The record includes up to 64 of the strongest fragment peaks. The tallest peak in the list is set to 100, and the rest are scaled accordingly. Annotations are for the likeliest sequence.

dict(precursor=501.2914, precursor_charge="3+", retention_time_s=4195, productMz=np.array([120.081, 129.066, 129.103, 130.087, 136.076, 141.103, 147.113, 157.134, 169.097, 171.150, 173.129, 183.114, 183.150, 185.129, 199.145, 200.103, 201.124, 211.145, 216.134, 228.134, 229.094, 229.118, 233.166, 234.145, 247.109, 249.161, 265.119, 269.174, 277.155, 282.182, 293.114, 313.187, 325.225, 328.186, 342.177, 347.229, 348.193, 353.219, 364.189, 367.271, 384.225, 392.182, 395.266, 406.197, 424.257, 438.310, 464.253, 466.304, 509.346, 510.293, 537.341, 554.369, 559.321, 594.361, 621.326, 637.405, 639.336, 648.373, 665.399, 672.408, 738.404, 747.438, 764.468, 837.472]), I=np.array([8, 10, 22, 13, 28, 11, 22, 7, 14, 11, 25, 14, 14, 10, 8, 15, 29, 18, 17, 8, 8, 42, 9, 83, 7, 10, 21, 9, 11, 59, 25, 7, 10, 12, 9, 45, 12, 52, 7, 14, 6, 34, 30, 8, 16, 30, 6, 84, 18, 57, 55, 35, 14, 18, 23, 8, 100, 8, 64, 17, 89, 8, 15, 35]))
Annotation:
| m/z | ion |
|---|---|
| 147.11 | y1 |
| 234.15 | y2 |
| 347.23 | y3 |
| 510.29 | y4 |
| 639.34 | y5 |
| 738.40 | y6 |
| 837.47 | y7 |
| 169.10 | b2 |
| 282.18 | b3 |
| 353.22 | b4 |
| 466.30 | b5 |
| 537.34 | b6 |
| 665.40 | b7 |
| 764.47 | b8 |
| 129.10 | y1-18 |
| 130.09 | y1-17 |
| 216.13 | y2-18 |
| 621.33 | y5-18 |
| 648.37 | b7-17 |
| 747.44 | b8-17 |
| 141.10 | a2 |
| 325.23 | a4 |
| 438.31 | a5 |
| 509.35 | a6 |
| 637.41 | a7 |
| 157.13 | internal LA-28 |
| 171.15 | internal VV-28 |
| 173.13 | internal LS-28 |
| 183.11 | internal LS-18 |
| 183.15 | internal PL-28 |
| 185.13 | internal LA |
| 199.15 | internal VV |
| 200.10 | internal AQ |
| 201.12 | internal LS |
| 211.15 | internal PL |
| 228.13 | internal QV |
| 229.12 | internal VE |
| 249.16 | internal YL-28 |
| 265.12 | internal EY-28 |
| 277.16 | internal YL |
| 293.11 | internal EY |
| 313.19 | internal LAQ |
| 328.19 | internal VVE |
| 364.19 | internal YLS |
| 384.23 | internal ALAQ |
| 392.18 | internal VEY |
| 395.27 | internal PLAL |
| 406.20 | internal EYL |
| 594.36 | internal PLALAQ |
| 136.08 | imm(Y) |
Candidate: APLALAQVVEYLSK (high)
PTMs: none | Chemical formula: C70H116N16O20 | Precursor error: -1.9 ppm | Backbone bonds with an ion: 12 of 13 | Protein's organism: Gibberella zeae

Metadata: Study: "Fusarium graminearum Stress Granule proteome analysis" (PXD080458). Sample origin: Fusarium graminearum. Sample conditions: extract: stress granule-enriched fraction. The proteins underwent trypsin digestion. For these measurements the instrument was Q Exactive.